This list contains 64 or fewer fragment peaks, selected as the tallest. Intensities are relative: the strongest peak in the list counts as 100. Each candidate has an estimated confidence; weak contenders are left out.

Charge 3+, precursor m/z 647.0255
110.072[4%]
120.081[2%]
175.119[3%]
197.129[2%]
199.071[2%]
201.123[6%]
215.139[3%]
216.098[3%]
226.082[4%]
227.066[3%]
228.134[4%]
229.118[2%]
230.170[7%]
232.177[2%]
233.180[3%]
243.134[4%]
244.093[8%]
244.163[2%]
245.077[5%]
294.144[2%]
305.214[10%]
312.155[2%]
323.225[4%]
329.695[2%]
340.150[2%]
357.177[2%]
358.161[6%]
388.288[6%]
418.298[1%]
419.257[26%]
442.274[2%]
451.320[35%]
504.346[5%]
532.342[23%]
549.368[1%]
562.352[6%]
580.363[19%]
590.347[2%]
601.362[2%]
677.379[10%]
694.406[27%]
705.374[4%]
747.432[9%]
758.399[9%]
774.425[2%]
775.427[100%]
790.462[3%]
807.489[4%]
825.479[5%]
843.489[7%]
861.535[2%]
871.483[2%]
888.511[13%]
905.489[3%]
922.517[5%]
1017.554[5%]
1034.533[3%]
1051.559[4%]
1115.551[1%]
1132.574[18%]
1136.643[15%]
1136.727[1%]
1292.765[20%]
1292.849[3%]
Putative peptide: [TMTpro]-NINEIEDLNQ[Deamidated]K[TMTpro]
P(correct): 99%
Formula: C71[13C]14H141N17[15N]4O29 | Theoretical neutral mass: 1938.0555 Da | Bond coverage: 9 of 10 | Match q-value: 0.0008 | Protein match: Troponin I, cardiac muscle (TNNI3, A0A9F2WJI2) | Location: 154-164
Marked peaks:
| m/z | ion |
|---|---|
| 775.427 | b4 |
| 451.320 | y1 |
| 694.406 | y3 |
| 419.257 | b1 |
| 532.342 | b2 |
| 580.363 | y2 |
| 1132.574 | b7 |
| 888.511 | b5 |
| 305.214 | tag ion |
| 677.379 | y3-NH3 |
| 758.399 | b4-NH3 |
| 747.432 | a4 |
| 244.093 | internal-NE |
| 201.123 | internal-DL-CO |
| 358.161 | internal-IED |
| 562.352 | y2-H2O |
| 504.346 | a2 |
| 922.517 | y5 |
| 1017.554 | b6 |
| 245.077 | internal-ED |
| 226.082 | internal-NE-H2O |
| 243.134 | internal-EI |
| 228.134 | internal-IN |
| 807.489 | y4 |
| 1051.559 | y6 |
| 1034.533 | y6-NH3 |
| 905.489 | y5-NH3 |
| 227.066 | internal-ED-H2O |
| 215.139 | internal-EI-CO |
| 790.462 | y4-NH3 |
| 216.098 | internal-NE-CO |
| 340.150 | internal-IED-H2O |
| 871.483 | b5-NH3 |
| 229.118 | internal-DL |
| 357.177 | internal-INE |
| 1115.551 | b7-NH3 |

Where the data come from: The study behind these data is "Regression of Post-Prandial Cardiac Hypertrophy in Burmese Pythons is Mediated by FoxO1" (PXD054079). The sample material stems from Python bivittatus. Sample details: material: heart ventricle tissue; mixed: pooled feeding timepoints (TMT multiplex). Enzyme: trypsin. What were the spectra measured on? Q Exactive HF-X. Charge deconvolution was applied to those fragments whose charge was readable.